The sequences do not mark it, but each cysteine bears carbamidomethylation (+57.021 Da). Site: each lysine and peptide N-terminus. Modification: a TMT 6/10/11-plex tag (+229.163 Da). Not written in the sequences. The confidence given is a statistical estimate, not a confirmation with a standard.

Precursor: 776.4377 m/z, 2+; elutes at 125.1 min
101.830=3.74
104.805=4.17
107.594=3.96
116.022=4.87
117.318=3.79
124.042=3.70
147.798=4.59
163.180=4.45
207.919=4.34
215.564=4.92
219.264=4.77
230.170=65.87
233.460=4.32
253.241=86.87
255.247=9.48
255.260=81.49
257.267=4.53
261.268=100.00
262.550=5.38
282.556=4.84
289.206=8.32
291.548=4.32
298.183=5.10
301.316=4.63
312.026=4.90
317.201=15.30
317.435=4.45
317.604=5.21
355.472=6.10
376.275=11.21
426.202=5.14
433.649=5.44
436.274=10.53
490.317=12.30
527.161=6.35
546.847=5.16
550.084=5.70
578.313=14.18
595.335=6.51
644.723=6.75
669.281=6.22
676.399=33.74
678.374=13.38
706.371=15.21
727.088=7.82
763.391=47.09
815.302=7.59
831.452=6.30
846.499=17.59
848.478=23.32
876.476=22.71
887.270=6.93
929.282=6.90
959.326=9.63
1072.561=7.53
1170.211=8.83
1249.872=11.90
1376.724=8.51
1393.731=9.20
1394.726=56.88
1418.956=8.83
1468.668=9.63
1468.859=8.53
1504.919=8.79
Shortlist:
#1 SFNQGIWNK - 99%
PTMs: only the fixed ones | Elemental formula: C66[13C]8H112N16[15N]2O18 | Calculated monoisotopic mass: 1550.8611 Da | Mass error: -0.2 ppm | Backbone bonds with an ion: 7 of 8 | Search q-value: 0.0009 | Species: Mytilus galloprovincialis | Measured neutral mass: 1550.861 Da
Explained peaks: {"y1": 376.28, "y2": 490.32, "y3": 676.40, "y5": 846.50, "b1": 317.20, "b3": 578.31, "b4": 706.37, "b5": 763.39, "b6": 876.48, "a1": 289.21, "a2": 436.27, "a4": 678.37, "a6": 848.48, "whole tag": 230.17}

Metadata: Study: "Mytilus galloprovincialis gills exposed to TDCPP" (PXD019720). Derived from Mytilus galloprovincialis. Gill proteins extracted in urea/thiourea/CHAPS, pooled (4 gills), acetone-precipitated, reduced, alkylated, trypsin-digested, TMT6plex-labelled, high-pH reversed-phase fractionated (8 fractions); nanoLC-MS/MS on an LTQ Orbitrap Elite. Experimental condition: run type: fraction series; material: gills; mixed conditions: control, solvent control (acetone) and TDCPP 10 µg/L at 7 and 28 days; extract: high pH reversed-phase peptide fraction; fraction: fraction 8. Proteolytic enzyme: trypsin. Measurements were performed with LTQ Orbitrap Elite as the instrument.